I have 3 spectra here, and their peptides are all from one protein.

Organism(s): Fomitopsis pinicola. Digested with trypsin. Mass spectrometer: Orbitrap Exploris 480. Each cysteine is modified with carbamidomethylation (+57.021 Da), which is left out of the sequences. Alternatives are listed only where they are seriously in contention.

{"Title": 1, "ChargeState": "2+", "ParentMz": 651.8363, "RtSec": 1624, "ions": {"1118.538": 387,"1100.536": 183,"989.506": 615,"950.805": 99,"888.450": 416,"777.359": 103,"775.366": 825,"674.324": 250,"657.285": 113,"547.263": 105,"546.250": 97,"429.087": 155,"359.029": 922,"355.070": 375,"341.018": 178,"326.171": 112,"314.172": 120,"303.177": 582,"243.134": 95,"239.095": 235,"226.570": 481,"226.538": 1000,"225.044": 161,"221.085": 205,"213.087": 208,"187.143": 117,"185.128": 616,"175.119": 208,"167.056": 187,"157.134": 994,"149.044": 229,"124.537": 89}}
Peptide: ALETLTQQDQR (high, 99%)
Identified fragments:
157.134: a2
175.119: y1
185.128: b2
243.134: int(LE)
303.177: y2
314.172: b3
657.285: y5-NH3
674.324: y5
775.366: y6
888.450: y7
989.506: y8
1100.536: y9-H2O
1118.538: y9

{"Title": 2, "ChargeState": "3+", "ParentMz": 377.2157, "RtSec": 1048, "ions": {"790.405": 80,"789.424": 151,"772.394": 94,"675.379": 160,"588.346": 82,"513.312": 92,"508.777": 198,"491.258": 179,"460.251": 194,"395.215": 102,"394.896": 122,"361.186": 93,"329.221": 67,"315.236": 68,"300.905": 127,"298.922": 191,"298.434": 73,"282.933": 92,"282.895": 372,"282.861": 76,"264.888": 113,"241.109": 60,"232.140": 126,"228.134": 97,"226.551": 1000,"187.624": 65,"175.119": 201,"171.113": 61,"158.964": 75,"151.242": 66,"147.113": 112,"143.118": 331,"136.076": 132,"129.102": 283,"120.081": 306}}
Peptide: LGGINSKVEGR (high, 99%)
Identified fragments:
143.118: a2
171.113: b2
175.119: y1
228.134: b3
232.140: y2
361.186: y3
395.215: y7++
460.251: y4
508.777: y10++
588.346: y5
675.379: y6
772.394: y7-NH3
789.424: y7

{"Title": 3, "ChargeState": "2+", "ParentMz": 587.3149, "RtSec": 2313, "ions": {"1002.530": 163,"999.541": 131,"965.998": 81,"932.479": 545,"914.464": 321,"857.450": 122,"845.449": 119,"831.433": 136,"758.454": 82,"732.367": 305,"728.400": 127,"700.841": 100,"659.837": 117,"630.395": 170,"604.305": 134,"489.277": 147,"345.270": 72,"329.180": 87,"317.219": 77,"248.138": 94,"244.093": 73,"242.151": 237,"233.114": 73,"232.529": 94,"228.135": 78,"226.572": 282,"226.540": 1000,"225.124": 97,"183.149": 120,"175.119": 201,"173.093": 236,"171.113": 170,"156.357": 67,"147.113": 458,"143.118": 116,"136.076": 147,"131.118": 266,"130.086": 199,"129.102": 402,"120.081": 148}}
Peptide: LQSIQDAVSGR (high, 99%)
Identified fragments:
175.119: y1
225.124: b2-NH3
242.151: b2
329.180: b3
489.277: y5
604.305: y6
732.367: y7
845.449: y8
914.464: y9-H2O
932.479: y9

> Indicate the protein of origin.
Piwi domain-containing protein (FOMPIDRAFT_1026829, S8EPA5, Fomitopsis schrenkii).

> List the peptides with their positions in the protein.
ALETLTQQDQR (90-100), LQSIQDAVSGR (216-226), LGGINSKVEGR (390-400).

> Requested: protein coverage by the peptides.
A total of 33 of 704 residues (5%).